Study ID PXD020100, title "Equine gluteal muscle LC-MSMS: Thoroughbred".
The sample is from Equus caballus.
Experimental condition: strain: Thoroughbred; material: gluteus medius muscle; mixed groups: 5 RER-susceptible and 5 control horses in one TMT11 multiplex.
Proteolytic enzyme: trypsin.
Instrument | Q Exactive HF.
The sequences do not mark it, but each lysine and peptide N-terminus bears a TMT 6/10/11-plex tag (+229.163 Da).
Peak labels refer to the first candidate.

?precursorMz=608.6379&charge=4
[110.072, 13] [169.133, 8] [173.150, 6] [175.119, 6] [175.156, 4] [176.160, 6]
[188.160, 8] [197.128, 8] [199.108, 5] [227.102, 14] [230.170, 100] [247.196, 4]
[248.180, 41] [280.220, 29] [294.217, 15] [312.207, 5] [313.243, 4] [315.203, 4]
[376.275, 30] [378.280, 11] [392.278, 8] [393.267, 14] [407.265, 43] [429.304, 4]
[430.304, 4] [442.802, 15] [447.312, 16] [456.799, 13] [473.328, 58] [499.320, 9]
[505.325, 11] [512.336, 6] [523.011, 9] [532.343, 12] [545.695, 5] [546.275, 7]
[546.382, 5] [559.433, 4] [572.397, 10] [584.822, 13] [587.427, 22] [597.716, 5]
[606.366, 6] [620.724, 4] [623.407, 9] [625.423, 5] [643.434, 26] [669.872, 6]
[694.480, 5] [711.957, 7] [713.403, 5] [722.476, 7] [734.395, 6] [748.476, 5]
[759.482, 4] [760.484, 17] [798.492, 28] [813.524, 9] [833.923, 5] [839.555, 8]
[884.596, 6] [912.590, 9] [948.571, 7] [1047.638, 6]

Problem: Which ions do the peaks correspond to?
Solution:
376.275	y1 +K
473.328	y2 +P
572.397	y3 +V
798.492	y5 +PE
711.957	y9++
760.484	y10++ +P
587.427	b1 +K
294.217	b1++
813.524	b3 +PE
407.265	b3++
912.590	b4 +V
456.799	b4++
505.325	b5++ +P
512.336	b8+++ +PAK
620.724	b11+++ +VPE
759.482	b8-NH3++
559.433	a1
884.596	a4
623.407	internal PPAK
625.423	internal PAKV
722.476	internal PPAKV
230.170	intact tag

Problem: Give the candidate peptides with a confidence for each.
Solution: KPEVPPAKVPEVPK
Chance of being right: 0.99
Alternatives: -

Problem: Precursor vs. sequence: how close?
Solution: We calculate m/z 608.6419, so the error is -6.6 ppm.